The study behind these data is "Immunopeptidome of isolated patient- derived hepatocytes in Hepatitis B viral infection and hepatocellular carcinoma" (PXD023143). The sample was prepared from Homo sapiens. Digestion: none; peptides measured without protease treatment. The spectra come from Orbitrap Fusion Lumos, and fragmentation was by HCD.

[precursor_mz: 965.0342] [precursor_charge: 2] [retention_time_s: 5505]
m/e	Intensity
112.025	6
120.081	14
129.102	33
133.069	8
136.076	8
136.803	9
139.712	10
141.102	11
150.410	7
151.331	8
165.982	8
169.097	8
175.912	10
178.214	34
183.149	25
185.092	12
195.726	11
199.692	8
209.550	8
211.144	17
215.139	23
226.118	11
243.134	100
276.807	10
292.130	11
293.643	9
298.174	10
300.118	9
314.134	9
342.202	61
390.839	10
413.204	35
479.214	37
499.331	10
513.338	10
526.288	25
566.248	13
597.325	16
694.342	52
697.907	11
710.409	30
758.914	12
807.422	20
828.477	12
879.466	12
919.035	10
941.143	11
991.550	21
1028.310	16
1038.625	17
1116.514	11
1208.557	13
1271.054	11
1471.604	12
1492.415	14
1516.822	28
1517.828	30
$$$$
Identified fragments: 120.081: immonium F | 141.102: internal-AP-CO | 169.097: internal-AP | 183.149: internal-PI-CO | 185.092: internal-SP | 211.144: internal-PI | 215.139: a2+ | 243.134: b2+ | 298.174: internal-PIS | 300.118: internal-SPD | 314.134: internal-PDT | 342.202: b3+ | 413.204: internal-PISD | 479.214: y4+ | 526.288: internal-PISDI | 566.248: y5+ | 694.342: y6+ | 710.409: b7+ | 758.914: y14++ | 807.422: y7+ | 991.550: y9+ | 1516.822: y14+ | 1517.828: y14+ M+1
ID: LEVAPISDIIAIKSPDTF
ID confidence: 99%
Modifications: none
Explained intensity: 60%
Bonds covered: 9 of 17
From protein: Electron transfer flavoprotein subunit alpha, mitochondrial (ETFA, P13804)
Location: 127-144
Protein's organism: Homo sapiens